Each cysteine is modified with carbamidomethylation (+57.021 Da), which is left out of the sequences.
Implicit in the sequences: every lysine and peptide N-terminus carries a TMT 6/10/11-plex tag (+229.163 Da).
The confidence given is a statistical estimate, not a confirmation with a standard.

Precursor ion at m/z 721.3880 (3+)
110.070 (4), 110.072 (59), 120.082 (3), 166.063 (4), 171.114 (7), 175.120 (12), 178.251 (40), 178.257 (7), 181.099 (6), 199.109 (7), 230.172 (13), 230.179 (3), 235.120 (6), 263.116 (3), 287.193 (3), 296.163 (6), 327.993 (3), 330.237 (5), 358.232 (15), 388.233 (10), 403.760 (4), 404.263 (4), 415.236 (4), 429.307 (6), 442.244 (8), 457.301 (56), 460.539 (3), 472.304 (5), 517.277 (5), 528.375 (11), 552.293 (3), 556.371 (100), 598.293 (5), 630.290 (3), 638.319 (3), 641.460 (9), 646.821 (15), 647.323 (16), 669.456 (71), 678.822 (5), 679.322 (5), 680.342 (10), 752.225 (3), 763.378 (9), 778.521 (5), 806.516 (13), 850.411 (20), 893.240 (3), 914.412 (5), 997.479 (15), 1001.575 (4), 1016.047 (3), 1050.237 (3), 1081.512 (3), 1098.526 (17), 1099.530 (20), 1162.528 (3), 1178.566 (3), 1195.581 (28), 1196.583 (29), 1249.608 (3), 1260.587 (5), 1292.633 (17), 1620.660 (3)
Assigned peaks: 175.120 y1 +R, 388.233 y4 +AAA, 517.277 y5 +E, 680.342 y6 +Y, 914.412 y8 +SM[Oxidation], 1162.528 y10 +TF, 630.290 y11²⁺ +P, 678.822 y12²⁺ +P, 287.193 b1 +G, 358.232 b2 +A, 457.301 b3 +V, 556.371 b4 +V, 669.456 b5 +I, 806.516 b6 +H, 403.760 b6²⁺, 763.378 y7-CH4SO, 850.411 y8-CH4SO, 997.479 y9-CH4SO, 1098.526 y10-CH4SO, 1195.581 y11-CH4SO, 598.293 y11-CH4SO²⁺, 1292.633 y12-CH4SO, 646.821 y12-CH4SO²⁺, 330.237 a2, 429.307 a3, 528.375 a4, 641.460 a5, 778.521 a6, 171.114 int(AV), 181.099 int(PT-H2O), 199.109 int(PT), 235.120 int(HP), 296.163 int(PPT), 110.072 immonium H, 120.082 immonium F, 230.172 tag ion, 647.323 y12-CH4SO²⁺ iso1, 679.322 y12²⁺ iso1, 1099.530 y10-CH4SO iso1, 1196.583 y11-CH4SO iso1
Proposed sequence: GAVVIHPPTFSM[Oxidation]YEAAAR
Conf.: secure
Competing matches: n/a
PTMs: oxidation on M12; Calculated monoisotopic mass: 2161.1193 Da; Precursor mass error: +10.6 ppm; Matched intensity: 84%; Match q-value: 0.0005; From protein: Histidinol-phosphate aminotransferase (hisC, B8FP20); Position in protein: 104-121; Organism: Desulfitobacterium hafniense; Measured neutral mass: 2161.142 Da; Stretches of unproven order: T9-F10, S11-M12

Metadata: The sample was obtained from Desulfitobacterium hafniense DCB-2. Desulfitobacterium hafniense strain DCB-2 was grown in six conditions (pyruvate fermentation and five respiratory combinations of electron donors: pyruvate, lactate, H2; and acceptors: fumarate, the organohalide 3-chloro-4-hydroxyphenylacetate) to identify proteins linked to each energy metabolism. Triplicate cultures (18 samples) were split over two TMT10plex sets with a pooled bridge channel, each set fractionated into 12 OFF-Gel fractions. Sample details: strain: DCB-2; material: cells; extract: OFF-Gel peptide fraction; fraction: 09. Enzymatic digestion was performed using trypsin. Tandem mass spectra were obtained on Orbitrap Fusion Lumos by means of HCD fragmentation.